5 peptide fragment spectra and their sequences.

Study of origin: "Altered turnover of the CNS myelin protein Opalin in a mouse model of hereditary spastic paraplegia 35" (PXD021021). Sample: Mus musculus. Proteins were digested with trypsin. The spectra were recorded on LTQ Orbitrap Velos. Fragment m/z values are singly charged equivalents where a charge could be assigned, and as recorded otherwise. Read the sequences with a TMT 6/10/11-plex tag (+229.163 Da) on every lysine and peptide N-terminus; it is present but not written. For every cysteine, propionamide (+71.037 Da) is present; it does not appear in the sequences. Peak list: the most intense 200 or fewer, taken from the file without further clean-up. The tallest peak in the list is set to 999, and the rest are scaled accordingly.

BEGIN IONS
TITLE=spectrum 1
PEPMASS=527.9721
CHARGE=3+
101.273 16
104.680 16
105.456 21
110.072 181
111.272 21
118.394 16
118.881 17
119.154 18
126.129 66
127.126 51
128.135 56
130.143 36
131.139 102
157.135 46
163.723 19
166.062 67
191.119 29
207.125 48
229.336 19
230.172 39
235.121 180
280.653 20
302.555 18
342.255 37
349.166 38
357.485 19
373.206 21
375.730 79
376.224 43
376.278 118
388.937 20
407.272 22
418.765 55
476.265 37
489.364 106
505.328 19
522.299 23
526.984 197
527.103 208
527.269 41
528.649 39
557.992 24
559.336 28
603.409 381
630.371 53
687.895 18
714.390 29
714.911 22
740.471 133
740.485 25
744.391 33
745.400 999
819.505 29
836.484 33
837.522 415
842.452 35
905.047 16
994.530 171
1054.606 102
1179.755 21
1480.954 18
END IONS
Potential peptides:
* DTIADPHNLK, 0.99
Formula: C64[13C]8H118N16[15N]2O21
Precursor mass error: +1.1 ppm
Assigned peaks: 745.400 [b5] | 837.522 [y5] | 603.409 [y3] | 110.072 [immonium H] | 235.121 [int PH] | 740.471 [y4] | 376.278 [y1] | 489.364 [y2] | 131.139 [reporter ion] | 126.129 [reporter ion] | 128.135 [reporter ion] | 630.371 [b4] | 127.126 [reporter ion] | 207.125 [int PH-CO] | 230.172 [tag ion] | 349.166 [int PHN] | 130.143 [reporter ion] | 842.452 [b6] | 559.336 [b3] | 522.299 [precursor-NH3+++]

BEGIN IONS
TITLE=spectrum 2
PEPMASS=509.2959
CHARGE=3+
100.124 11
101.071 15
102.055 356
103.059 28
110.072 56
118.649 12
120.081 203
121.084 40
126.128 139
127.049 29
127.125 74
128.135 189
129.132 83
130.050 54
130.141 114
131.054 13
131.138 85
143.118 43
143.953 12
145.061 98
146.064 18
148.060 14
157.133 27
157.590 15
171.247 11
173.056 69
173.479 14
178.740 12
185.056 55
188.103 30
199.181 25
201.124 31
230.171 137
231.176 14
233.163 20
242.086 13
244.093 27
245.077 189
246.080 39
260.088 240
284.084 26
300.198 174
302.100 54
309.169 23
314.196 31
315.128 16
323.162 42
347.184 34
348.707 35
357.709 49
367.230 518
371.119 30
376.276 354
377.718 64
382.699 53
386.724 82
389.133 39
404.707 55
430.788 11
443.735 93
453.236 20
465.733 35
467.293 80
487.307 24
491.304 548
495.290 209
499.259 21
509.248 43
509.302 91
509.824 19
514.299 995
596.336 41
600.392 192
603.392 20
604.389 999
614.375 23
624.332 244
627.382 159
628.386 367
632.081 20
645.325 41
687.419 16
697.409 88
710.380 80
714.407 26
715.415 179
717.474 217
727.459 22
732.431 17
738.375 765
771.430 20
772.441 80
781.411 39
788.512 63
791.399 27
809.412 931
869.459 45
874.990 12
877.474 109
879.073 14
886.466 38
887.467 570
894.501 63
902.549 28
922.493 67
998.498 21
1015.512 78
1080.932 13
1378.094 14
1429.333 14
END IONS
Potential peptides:
* QHENAILDK, 0.98
Formula: C61[13C]8H114N16[15N]2O20
Precursor mass error: -0.5 ppm
Assigned peaks: 604.389 [y3] | 809.412 [b5] | 738.375 [b4] | 491.304 [y2] | 102.055 [immonium E] | 376.276 [y1] | 624.332 [b3] | 717.474 [y4] | 495.290 [b2] | 128.135 [reporter ion] | 126.128 [reporter ion] | 230.171 [tag ion] | 130.141 [reporter ion] | 509.302 [precursor+++] | 131.138 [reporter ion] | 129.132 [reporter ion] | 710.380 [a4] | 467.293 [a2] | 127.125 [reporter ion] | 922.493 [b6] | 894.501 [a6] | 788.512 [y5] | 110.072 [immonium H] | 596.336 [a3] | 103.059 [immonium E 13C] | 902.549 [y6] | 244.093 [int EN] | 791.399 [b5-H2O] | 453.236 [b6-NH3++] | 315.128 [int ENA] | 101.071 [immonium Q] | 231.176 [tag ion 13C]

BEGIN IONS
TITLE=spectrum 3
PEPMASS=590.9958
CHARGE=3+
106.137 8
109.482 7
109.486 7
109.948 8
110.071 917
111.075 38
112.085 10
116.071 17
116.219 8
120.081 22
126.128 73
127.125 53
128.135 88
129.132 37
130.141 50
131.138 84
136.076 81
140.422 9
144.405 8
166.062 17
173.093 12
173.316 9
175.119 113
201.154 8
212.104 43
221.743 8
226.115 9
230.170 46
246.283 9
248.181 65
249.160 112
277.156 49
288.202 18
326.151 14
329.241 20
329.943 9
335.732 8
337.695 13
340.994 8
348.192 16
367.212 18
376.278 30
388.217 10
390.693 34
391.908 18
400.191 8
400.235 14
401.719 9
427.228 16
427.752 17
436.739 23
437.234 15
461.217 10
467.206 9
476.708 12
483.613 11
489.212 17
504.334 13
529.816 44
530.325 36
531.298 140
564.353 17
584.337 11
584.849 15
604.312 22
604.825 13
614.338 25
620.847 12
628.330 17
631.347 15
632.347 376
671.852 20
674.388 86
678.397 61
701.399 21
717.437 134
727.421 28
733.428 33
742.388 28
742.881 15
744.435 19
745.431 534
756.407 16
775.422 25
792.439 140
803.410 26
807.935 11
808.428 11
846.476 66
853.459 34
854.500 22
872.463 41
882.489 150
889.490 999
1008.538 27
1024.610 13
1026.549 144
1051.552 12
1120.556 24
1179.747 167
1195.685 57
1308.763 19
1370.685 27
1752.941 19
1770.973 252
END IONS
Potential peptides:
* VSDTIHPNNYLIR, 0.99
Formula: C76[13C]4H128N21[15N]O23
Precursor mass error: +1.6 ppm
Assigned peaks: 889.490 [y7] | 110.071 [immonium H] | 745.431 [b5] | 632.347 [b4] | 1770.973 [precursor] | 882.489 [b6] | 1026.549 [y8] | 531.298 [b3] | 792.439 [y6] | 717.437 [a5] | 175.119 [y1] | 249.160 [int YL-CO] | 128.135 [reporter ion] | 131.138 [reporter ion] | 136.076 [immonium Y] | 126.128 [reporter ion] | 678.397 [y5] | 127.125 [reporter ion] | 130.141 [reporter ion] | 277.156 [int YL] | 230.170 [tag ion] | 212.104 [int PN] | 872.463 [y7-NH3] | 111.075 [immonium H 13C] | 129.132 [reporter ion] | 727.421 [b5-H2O] | 742.388 [b11++] | 1370.685 [b10] | 614.338 [b4-H2O] | 775.422 [y6-NH3] | 436.739 [y7-NH3++] | 604.312 [b9++] | 854.500 [a6] | 329.241 [b1] | 288.202 [y2] | 564.353 [y4] | 489.212 [int PNNY] | 620.847 [y10++]

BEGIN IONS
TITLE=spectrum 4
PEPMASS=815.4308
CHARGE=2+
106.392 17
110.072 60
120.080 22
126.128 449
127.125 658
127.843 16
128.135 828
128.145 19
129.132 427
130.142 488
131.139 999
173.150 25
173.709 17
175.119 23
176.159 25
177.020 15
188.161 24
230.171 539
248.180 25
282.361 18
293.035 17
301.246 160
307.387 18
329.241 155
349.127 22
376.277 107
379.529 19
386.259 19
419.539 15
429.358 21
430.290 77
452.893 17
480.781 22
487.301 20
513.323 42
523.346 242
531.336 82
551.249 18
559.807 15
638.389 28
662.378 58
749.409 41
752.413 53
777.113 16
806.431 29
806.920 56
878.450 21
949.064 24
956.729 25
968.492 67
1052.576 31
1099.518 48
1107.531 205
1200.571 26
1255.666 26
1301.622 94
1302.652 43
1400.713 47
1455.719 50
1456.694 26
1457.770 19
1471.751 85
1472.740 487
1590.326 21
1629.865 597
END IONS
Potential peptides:
* VTTMSENDFK, 0.99
Formula: C65[13C]8H118N14[15N]2O23S
Precursor mass error: -0.9 ppm
Assigned peaks: 131.139 [reporter ion] | 128.135 [reporter ion] | 127.125 [reporter ion] | 1629.865 [precursor] | 230.171 [tag ion] | 130.142 [reporter ion] | 126.128 [reporter ion] | 129.132 [reporter ion] | 523.346 [y2] | 1107.531 [b8] | 301.246 [a1] | 329.241 [b1] | 376.277 [y1] | 1301.622 [y9] | 531.336 [b3] | 430.290 [b2] | 968.492 [y6] | 662.378 [b4] | 806.920 [precursor-NH3++] | 752.413 [y4] | 1099.518 [y7] | 513.323 [b3-H2O] | 749.409 [b5] | 806.431 [precursor-H2O++] | 1200.571 [y8] | 120.080 [immonium F] | 878.450 [b6]

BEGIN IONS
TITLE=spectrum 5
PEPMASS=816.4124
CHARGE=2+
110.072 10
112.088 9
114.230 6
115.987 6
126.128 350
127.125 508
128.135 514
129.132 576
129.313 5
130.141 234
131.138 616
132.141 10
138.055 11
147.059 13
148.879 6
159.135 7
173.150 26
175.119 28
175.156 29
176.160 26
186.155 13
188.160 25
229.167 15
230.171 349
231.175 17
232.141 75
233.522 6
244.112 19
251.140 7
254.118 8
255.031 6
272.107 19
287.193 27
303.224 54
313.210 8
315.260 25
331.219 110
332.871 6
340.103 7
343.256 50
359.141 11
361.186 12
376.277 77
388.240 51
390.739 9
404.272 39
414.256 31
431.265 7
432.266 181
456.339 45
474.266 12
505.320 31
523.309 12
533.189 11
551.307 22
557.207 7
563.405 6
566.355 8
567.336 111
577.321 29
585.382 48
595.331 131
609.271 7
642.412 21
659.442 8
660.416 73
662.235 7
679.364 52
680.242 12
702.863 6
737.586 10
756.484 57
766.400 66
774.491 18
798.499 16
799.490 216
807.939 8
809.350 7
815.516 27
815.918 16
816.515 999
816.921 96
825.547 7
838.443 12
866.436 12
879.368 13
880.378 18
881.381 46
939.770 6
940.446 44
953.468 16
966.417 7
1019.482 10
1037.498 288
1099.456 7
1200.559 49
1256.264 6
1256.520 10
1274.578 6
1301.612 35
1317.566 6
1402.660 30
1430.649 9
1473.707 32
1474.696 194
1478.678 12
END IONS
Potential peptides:
* TTYPCSCEK, 0.99
Formula: C64[13C]8H116N14[15N]2O22S2
Precursor mass error: +0.1 ppm
Assigned peaks: 131.138 [reporter ion] | 129.132 [reporter ion] | 128.135 [reporter ion] | 127.125 [reporter ion] | 126.128 [reporter ion] | 230.171 [tag ion] | 1037.498 [y6] | 130.141 [reporter ion] | 432.266 [b2] | 595.331 [b3] | 567.336 [a3] | 331.219 [b1] | 376.277 [y1] | 766.400 [y4] | 303.224 [a1] | 679.364 [y3] | 1200.559 [y7] | 940.446 [y5] | 404.272 [a2] | 1301.612 [y8] | 505.320 [y2] | 414.256 [b2-H2O] | 577.321 [b3-H2O] | 272.107 [int PC] | 244.112 [int PC-CO] | 231.175 [tag ion 13C] | 953.468 [b6] | 866.436 [b5] | 533.189 [int PCSC] | 359.141 [int PCS] | 1019.482 [y6-H2O] | 132.141 [reporter ion 13C]